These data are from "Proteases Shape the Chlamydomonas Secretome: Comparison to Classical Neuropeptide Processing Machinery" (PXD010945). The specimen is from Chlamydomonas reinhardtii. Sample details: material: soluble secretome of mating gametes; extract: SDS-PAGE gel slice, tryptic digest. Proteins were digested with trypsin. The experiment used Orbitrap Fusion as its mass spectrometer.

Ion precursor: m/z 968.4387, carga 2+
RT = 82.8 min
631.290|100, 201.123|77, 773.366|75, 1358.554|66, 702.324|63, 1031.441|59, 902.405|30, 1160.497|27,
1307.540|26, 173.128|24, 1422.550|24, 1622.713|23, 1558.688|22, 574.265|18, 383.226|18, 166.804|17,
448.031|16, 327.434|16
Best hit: SLLSLDM[Oxidation]EEEAAGGGGGGGGR
Match confidence: almost certain, 99%
Other candidates: none
Elemental formula: C76H126N24O33S
Bond coverage: 10 of 20
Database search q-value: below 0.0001
Protein's organism: Chlamydomonas reinhardtii
Residues whose order the peaks leave open: S1-L2, L3-L5, G14-R21
Peak labels:
631.290 → y9
201.123 → b2
773.366 → y11
1358.554 → y16-CH4SO
702.324 → y10
1031.441 → y13
902.405 → y12
1160.497 → y14
1307.540 → y15
173.128 → a2
1422.550 → y16
574.265 → y8
383.226 → b4-H2O